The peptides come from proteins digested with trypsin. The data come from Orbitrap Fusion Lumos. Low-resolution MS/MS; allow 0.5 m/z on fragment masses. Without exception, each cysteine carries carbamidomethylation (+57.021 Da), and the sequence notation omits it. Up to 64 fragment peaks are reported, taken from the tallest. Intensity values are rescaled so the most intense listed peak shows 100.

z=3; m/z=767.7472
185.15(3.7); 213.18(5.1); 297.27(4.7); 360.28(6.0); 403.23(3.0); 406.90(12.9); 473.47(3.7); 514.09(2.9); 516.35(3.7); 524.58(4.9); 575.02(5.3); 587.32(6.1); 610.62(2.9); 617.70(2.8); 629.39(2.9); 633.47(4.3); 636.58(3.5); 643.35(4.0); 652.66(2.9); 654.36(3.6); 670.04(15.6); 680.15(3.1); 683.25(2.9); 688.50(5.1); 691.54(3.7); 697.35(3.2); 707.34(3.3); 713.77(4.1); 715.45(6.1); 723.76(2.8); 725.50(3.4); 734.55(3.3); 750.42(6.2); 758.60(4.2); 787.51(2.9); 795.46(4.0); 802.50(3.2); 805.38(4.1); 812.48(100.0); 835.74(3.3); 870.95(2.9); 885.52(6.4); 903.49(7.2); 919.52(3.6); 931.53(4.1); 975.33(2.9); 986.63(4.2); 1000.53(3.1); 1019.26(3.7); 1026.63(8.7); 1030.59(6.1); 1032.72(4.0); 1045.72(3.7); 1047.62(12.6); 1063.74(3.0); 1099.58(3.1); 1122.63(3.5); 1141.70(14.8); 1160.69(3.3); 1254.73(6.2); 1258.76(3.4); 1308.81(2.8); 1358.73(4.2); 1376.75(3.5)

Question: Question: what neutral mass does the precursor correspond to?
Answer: 2300.220 Da, found by subtracting 1.00728 from the m/z and multiplying the difference by 3.

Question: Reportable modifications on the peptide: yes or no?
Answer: No, nothing to report.

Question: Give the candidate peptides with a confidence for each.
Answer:
1) VLFICTANQLDTIPQALLDR (99%)

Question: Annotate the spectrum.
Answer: y7 = 812.48, y10 = 1141.70, y7 2+ = 406.90, b9 = 1047.62, y9 = 1026.63, y11 = 1254.73, y5 = 587.32, y6 = 715.45, b9-NH3 = 1030.59, b3 = 360.28, b2 = 213.18, b5 = 633.47, b12-H2O = 1358.73, b7 = 805.38, y7-NH3 = 795.46, a2 = 185.15, y4 = 516.35, b4 = 473.47, b8 = 919.52, b12 = 1376.75, b6 = 734.55, b10 = 1160.69, y3 = 403.23, b11-H2O 2+ = 629.39, b7-H2O = 787.51

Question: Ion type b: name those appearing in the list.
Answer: b2, b3, b4, b5, b6, b7, b8, b9, b10 and b12.

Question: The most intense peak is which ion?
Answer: The ion y7 accounts for m/z 812.48: the last 7 residues (PQALLDR), charge 1+.